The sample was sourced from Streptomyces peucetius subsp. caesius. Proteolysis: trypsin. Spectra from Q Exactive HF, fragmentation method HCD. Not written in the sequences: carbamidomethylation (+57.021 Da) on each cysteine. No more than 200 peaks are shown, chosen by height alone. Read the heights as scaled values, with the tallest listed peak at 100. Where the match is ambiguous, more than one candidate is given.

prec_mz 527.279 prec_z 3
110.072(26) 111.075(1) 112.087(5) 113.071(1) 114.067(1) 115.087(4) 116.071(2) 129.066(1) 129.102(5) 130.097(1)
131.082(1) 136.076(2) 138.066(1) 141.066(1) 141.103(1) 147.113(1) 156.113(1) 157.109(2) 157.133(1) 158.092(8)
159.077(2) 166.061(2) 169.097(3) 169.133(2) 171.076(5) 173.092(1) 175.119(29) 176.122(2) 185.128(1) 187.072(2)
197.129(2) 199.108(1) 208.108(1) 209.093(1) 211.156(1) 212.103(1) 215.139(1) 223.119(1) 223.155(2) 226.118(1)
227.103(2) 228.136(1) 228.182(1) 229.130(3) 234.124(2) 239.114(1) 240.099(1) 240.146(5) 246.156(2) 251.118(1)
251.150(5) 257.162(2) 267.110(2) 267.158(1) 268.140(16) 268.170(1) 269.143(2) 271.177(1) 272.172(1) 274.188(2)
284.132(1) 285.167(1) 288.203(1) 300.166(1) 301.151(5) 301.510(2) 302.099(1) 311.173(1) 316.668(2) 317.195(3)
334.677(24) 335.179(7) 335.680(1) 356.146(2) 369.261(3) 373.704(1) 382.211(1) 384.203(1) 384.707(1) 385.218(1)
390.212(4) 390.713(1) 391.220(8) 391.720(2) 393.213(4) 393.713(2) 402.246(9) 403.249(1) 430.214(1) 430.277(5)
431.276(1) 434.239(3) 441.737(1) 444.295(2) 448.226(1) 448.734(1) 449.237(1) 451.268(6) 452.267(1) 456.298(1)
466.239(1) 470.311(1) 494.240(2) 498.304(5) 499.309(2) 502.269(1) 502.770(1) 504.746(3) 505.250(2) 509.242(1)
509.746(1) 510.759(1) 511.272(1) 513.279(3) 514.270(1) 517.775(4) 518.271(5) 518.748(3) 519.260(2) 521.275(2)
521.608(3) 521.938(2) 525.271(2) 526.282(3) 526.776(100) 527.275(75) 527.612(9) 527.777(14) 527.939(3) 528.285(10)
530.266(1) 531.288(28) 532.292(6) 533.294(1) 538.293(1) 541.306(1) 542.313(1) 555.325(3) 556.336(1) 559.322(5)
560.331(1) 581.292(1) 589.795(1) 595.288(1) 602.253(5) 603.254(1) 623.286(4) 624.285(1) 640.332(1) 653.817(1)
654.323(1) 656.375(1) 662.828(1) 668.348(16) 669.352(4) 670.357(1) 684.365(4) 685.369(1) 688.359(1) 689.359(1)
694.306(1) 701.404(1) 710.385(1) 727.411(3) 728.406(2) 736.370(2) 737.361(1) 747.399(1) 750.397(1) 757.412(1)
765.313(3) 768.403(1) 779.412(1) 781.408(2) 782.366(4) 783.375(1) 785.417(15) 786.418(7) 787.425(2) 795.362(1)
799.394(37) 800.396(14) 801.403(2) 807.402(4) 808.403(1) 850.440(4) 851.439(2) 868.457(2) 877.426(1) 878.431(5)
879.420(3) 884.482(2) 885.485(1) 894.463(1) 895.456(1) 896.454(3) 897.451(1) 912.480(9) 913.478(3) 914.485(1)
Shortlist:
- RVLEGEDLHEQVR (0.99)
Modifications: none
Formula: C66H110N22O23
Theoretical neutral mass: 1578.8114 Da
Matched intensity: 52%
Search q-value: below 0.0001
Species: Streptomyces peucetius
Order taken from the database: R1-V2
Peak identities: 110.072: immonium H | 111.075: immonium H iso1 | 112.087: immonium R-NH3 | 157.109: y1-H2O | 158.092: y1-NH3 | 159.077: int EG-CO | 175.119: y1 | 176.122: y1 iso1 | 187.072: int EG | 223.155: int LH-CO | 228.136: int QV | 228.182: a2 | 239.114: int HE-CO | 251.150: int LH | 257.162: y2-NH3 | 267.110: int HE | 274.188: y2 | 302.099: int GED | 334.677: y5++ | 335.179: y5++ iso1 | 335.680: y5++ iso2 | 369.261: b3 | 382.211: y6-H2O++ | 385.218: y3-NH3 | 391.220: y6++ | 391.720: y6++ iso1 | 402.246: y3 | 403.249: y3 iso1 | 448.226: b8-NH3++ | 448.734: y7++ | 449.237: y7++ iso1 | 470.311: a4 | 494.240: int HEQV | 498.304: b4 | 499.309: b4 iso1 | 504.746: y8-NH3++ | 505.250: y8-NH3++ iso1 | 513.279: y4-H2O | 521.275: parent-H2O+++ | 521.608: parent-NH3+++ | 521.938: parent-NH3+++ iso1 | 525.271: b9++ | 527.275: parent+++ | 527.612: parent+++ iso1 | 531.288: y4 | 532.292: y4 iso1 | 533.294: y4 iso2 | 555.325: b5 | 589.795: b10++ | 653.817: b11++ | 654.323: b11++ iso1 | 656.375: a6 | 662.828: y11++ | 668.348: y5 | 669.352: y5 iso1 | 670.357: y5 iso2 | 684.365: b6 | 685.369: b6 iso1 | 782.366: b7-NH3 | 783.375: b7-NH3 iso1 | 799.394: b7 | 800.396: b7 iso1 | 801.403: b7 iso2 | 884.482: a8 | 885.485: a8 iso1 | 894.463: b8-H2O | 896.454: y7 | 897.451: y7 iso1 | 912.480: b8 | 913.478: b8 iso1 | 914.485: b8 iso2